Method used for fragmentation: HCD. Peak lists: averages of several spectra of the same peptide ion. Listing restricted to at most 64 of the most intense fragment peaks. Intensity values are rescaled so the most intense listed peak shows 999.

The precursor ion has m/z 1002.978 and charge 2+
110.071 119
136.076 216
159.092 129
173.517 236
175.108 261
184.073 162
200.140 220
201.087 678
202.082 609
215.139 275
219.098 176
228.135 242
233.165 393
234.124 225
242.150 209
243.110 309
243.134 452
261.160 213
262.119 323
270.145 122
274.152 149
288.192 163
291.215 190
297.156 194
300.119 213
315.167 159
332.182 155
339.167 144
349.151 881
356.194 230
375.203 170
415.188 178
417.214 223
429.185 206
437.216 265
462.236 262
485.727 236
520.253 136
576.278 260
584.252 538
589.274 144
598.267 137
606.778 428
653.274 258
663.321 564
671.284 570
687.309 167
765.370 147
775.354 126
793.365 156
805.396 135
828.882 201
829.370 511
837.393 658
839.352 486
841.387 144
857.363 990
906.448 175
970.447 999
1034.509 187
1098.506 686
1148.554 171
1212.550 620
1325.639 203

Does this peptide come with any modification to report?
Yes. The peptide carries the following: an iTRAQ 4-plex tag on the N-terminus and oxidation on M3.

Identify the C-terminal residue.
Alanine [A].

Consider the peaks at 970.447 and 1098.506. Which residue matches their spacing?
The step is 128.059; glutamine (Q) has residue mass 128.059 and matches it.

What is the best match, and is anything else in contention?
(+144.10)-EYM(+15.99)SWLQNISNFIEA (confident, 99%)

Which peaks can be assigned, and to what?
  219.098 y2 +EA
  332.182 y3 +I
  274.152 b1 +(+144.10)-E
  437.216 b2 +Y
  584.252 b3 +M(+15.99)
  671.284 b4 +S
  857.363 b5 +W
  970.447 b6 +L
  1098.506 b7 +Q
  1212.550 b8 +N
  1325.639 b9 +I
  201.087 y2-H2O
  520.253 b3-CH4SO
  653.274 b4-H2O
  793.365 b5-CH4SO
  839.352 b5-H2O
  906.448 b6-CH4SO
  1034.509 b7-CH4SO
  1148.554 b8-CH4SO
  829.370 a5
  184.073 internal SN-H2O
  200.140 internal NI-CO
  202.082 internal SN
  215.139 internal IE-CO
  228.135 internal NI
  233.165 internal FI-CO
  234.124 internal NF-CO
  242.150 internal LQ
  243.110 internal QN
  243.134 internal IE
  261.160 internal FI
  262.119 internal NF
  297.156 internal NIS-H2O
  315.167 internal NIS
  349.151 internal SNF
  356.194 internal LQN
  375.203 internal NFI
  462.236 internal ISNF
  136.076 Imm-Y
  159.092 Imm-W